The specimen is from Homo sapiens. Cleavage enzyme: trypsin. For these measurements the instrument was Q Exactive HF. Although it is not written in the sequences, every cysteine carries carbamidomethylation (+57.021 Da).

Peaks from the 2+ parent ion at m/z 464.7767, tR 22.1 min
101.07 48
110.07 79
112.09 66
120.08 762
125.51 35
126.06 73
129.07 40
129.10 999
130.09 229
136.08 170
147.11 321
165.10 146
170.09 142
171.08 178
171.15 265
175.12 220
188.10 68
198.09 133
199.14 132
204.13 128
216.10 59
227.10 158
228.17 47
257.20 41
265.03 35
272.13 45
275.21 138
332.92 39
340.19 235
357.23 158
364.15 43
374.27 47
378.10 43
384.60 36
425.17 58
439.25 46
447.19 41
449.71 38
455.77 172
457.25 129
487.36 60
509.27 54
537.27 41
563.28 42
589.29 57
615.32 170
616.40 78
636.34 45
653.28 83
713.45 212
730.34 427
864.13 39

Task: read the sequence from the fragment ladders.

Precursor m/z 464.7767 at 2+ works out to 927.539 Da neutral mass.

y series, C-terminal end first, starting from the mass of water plus a proton (19.018):
y1 147.11: +128.09 = K
y2 275.21: +128.10 = K
y3 374.27: +99.06 = V
y4 487.36: +113.09 = L/I
y5 616.40: +129.04 = E
y6 713.45: +97.05 = P
Last y ion to MH+: 215.10 = a gap that fits N + T, or Q + S (order open)

Together the steps give {215.10}PELVKK, with each open stretch written as its mass. Read L as L or I.

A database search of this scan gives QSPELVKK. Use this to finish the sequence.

The gap of 215.10 is QS, calculated 215.091.
Whole peptide: calculated 927.539 Da, measured 927.539.

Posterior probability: 99%
Assigned peaks: y1-H2O 129.10, y1 147.11, internal PEL 340.19, y1-NH3 130.09, y6 713.45, precursor-H2O 2+ 455.77, y6 2+ 357.23, y2 275.21, b2-H2O 198.09, y5 616.40, a2 188.10, y4 487.36, b2 216.10, b4-NH3 425.17, a1 101.07, y3 374.27, internal PELV 439.25, b6-H2O 636.34, b5-H2O 537.27, y2-H2O 257.20